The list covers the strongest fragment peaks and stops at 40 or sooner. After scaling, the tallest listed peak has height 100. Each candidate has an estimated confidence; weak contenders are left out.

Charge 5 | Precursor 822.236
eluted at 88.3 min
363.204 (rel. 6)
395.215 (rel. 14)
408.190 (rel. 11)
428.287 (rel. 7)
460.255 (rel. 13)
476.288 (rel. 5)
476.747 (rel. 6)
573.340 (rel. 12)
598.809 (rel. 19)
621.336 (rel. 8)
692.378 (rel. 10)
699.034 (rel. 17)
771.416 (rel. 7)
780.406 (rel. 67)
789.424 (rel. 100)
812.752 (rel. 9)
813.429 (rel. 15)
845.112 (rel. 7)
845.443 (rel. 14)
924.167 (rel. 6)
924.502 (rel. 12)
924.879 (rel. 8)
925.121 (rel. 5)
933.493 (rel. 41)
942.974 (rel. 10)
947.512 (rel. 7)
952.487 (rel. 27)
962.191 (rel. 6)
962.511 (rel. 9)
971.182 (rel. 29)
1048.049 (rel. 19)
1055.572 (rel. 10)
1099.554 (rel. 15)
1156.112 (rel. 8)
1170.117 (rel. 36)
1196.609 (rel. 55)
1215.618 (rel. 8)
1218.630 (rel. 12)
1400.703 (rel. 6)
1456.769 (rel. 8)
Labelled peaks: 789.42 is y7; 780.41 is b20^3; 1196.61 is y10; 933.49 is b25^3; 1170.12 is b20^2; 971.18 is b26^3; 952.49 is y8; 1048.05 is b18^2; 598.81 is y10^2; 699.03 is b18^3; 1099.55 is y9; 395.22 is y7^2; 845.44 is b22^3 isotope; 460.26 is PPPPA internal; 1218.63 is b21^2; 573.34 is PPPPAL internal; 408.19 is PFY internal; 692.38 is y6; 942.97 is b16^2; 812.75 is b21^3; 621.34 is y5; 771.42 is y7-H2O; 845.11 is b22^3; 363.20 is PPPA internal; 476.75 is y8^2; 476.29 is PPPAL internal
Top candidate: MRQSILEGLSFSRQNHPLPFPPPPALPFYPASVYPR, probability 90%
Elemental formula: C193H288N50O48S
Backbone bonds with an ion: 12 of 35
From protein: Constitutive coactivator of PPAR-gamma-like protein 1 (FAM120A, Q6A0A9)
Protein's organism: Mus musculus
Observed mass: 4106.144 Da
Residues whose order the peaks leave open: M1-H16, P17-L18, P19-F20, P23-A25, S32-R36

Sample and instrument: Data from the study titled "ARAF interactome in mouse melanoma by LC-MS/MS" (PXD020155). In terms of species, the sample is from Mus musculus. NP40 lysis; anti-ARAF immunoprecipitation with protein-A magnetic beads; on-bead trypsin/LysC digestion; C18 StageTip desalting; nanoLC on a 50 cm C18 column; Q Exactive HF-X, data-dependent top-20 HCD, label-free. Sample details: strain: NRAS-mutated mouse melanoma cells; material: cultured melanoma cells; medium: HAM F-12 with 10% fetal bovine serum; extract: anti-ARAF immunoprecipitation, on-bead tryptic digest. Proteins were digested with trypsin. Spectra from Q Exactive HF-X, fragmentation method HCD.